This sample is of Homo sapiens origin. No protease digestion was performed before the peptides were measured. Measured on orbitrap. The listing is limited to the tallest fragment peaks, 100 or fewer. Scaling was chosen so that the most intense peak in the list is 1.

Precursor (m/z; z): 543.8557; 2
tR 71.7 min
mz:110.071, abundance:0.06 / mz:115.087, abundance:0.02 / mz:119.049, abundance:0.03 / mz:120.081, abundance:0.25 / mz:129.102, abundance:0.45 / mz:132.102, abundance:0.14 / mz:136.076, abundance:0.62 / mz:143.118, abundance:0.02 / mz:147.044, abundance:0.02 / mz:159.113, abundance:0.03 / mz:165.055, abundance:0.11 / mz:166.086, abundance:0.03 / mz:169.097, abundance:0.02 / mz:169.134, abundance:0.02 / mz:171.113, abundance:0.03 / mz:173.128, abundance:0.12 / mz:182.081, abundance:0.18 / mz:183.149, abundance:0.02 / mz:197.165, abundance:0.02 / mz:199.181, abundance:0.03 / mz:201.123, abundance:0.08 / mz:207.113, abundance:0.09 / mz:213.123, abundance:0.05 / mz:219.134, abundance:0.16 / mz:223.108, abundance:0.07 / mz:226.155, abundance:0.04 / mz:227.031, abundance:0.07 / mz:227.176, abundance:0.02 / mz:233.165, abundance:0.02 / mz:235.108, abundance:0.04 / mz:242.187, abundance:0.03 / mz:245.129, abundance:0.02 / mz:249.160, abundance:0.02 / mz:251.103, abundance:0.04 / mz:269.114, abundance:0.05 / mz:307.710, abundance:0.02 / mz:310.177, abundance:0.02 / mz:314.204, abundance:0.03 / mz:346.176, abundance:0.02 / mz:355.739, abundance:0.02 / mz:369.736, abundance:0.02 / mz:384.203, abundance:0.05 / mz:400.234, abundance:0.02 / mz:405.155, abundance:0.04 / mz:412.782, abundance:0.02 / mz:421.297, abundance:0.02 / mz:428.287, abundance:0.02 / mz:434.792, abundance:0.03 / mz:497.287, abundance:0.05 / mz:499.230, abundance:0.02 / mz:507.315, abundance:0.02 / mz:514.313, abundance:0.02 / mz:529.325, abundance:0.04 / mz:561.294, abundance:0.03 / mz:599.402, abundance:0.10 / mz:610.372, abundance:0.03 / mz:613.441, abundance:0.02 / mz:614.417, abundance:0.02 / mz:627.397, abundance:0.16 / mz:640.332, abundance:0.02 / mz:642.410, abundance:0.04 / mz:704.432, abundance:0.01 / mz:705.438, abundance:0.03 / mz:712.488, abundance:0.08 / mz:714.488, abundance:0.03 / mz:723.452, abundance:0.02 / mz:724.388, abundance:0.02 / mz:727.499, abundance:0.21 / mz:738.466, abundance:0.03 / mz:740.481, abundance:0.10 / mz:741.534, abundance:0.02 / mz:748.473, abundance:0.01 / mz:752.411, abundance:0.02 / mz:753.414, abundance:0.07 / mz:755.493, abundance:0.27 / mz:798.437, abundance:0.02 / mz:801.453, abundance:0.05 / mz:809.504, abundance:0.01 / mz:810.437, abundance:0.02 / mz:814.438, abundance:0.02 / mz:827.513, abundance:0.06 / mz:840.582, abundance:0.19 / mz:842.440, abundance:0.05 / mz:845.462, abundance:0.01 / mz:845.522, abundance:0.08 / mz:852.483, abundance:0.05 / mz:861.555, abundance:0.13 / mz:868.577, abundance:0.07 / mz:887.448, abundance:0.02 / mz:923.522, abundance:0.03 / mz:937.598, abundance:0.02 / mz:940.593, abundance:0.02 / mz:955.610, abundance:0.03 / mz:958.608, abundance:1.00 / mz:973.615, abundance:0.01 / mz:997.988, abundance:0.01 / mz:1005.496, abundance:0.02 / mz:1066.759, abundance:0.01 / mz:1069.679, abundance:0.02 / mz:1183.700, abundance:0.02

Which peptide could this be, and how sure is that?
#1 KPFRILISL	99%

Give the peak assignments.
120.081 = immonium F, 132.102 = y1, 201.123 = y2-H2O, 219.134 = y2, 226.155 = b2, 314.204 = y3-H2O, 369.736 = b6-NH3(2+), 434.792 = b7(2+), 514.313 = internal PFRI, 529.325 = b4, 614.417 = a5, 627.397 = internal PFRIL, 642.410 = b5, 714.488 = y6, 727.499 = a6, 738.466 = b6-NH3, 740.481 = internal PFRILI, 755.493 = b6, 840.582 = a7, 861.555 = y7, 868.577 = b7, 937.598 = b8-H2O, 940.593 = y8-H2O, 955.610 = b8, 958.608 = y8

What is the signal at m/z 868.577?
m/z 868.577 is due to b7, that is, the first 7 residues (KPFRILI), charge 1+.